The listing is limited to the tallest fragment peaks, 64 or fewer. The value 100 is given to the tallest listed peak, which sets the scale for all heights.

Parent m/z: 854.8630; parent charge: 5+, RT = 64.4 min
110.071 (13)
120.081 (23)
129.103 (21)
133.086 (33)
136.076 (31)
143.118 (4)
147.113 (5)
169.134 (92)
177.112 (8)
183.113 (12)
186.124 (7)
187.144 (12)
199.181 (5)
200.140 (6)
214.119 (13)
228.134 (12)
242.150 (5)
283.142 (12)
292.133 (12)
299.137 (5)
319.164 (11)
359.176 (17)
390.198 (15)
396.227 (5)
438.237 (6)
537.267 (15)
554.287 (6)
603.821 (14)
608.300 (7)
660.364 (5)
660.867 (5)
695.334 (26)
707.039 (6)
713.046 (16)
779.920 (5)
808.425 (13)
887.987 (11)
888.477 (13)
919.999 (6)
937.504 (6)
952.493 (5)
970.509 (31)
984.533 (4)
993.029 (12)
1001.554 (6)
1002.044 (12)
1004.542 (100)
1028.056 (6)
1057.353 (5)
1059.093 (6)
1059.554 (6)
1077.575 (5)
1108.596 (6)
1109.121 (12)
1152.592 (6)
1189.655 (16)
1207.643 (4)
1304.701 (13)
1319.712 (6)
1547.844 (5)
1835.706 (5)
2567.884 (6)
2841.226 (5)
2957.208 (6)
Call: [Acetyl]-KGIYSFSFHVIKVYQSQTIQVNLMLNGKPVISAFAGDK
ID confidence: strong, 85%
Not ruled out: something unlisted, very weak, 15%
PTMs: acetylation on the N-terminus; Calculated monoisotopic mass: 4269.2660 Da; From protein: Cerebellin-4 (CBLN4, Q9NTU7); Position in protein: 117-154; Species: Homo sapiens
Ions assigned: 110.071 H immonium | 120.081 F immonium | 129.103 y1-18 | 136.076 Y immonium | 143.118 a1 | 147.113 y1 | 186.124 internal-GK | 200.140 a2 | 214.119 internal-VN | 228.134 b2 | 242.150 internal-IQ | 319.164 y3 | 359.176 internal-NLM | 390.198 y4 | 537.267 y5 | 608.300 y6 | 695.334 y7 | 808.425 y8 | 887.987 y17^2 | 937.504 y18^2 | 993.029 y19-17^2 | 1001.554 y19^2 | 1004.542 y10 | 1028.056 b17^2 | 1108.596 y21^2 | 1189.655 y12 | 1207.643 y23-17^2 | 1547.844 y15

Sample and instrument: Origin (species): Homo sapiens. Proteins were proteolysed with trypsin. Frag. method: HCD.